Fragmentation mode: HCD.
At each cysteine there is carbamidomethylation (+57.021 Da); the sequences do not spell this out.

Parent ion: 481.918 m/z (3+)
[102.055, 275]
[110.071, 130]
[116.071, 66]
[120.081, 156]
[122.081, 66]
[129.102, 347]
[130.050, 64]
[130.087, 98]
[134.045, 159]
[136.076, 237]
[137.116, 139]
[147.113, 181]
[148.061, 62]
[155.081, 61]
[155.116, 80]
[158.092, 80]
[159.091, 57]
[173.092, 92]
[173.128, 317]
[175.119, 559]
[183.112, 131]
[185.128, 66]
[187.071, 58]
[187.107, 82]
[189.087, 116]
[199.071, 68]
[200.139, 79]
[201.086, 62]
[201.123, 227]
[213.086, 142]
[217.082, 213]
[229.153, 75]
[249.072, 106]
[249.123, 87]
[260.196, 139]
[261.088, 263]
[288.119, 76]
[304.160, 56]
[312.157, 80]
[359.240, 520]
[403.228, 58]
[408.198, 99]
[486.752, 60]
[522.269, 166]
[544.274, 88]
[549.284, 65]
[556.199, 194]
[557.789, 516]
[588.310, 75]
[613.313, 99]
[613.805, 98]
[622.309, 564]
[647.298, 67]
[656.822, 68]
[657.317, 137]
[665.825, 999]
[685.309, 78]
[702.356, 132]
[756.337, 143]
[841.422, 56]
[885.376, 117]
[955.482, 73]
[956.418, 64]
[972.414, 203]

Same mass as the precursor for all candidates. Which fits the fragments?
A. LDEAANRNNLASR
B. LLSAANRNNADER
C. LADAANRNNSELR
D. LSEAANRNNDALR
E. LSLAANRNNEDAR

LSEAANRNNDALR, choice D.

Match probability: 0.99
Interpreted peaks: 102.055: immonium E, 158.092: y1-NH3, 173.092: internal EA-CO, 173.128: a2, 175.119: y1, 183.112: b2-H2O, 185.128: internal AL, 187.071: internal DA, 189.087: internal SE-CO, 199.071: internal SE-H2O, 201.086: internal EA, 201.123: b2, 217.082: internal SE, 288.119: internal SEA, 312.157: b3-H2O, 359.240: y3, 486.752: y8++, 522.269: y9++, 557.789: y10++, 588.310: y5, 622.309: y11++, 656.822: y12-H2O++, 657.317: y12-NH3++, 665.825: y12++, 702.356: y6, 841.422: y7-NH3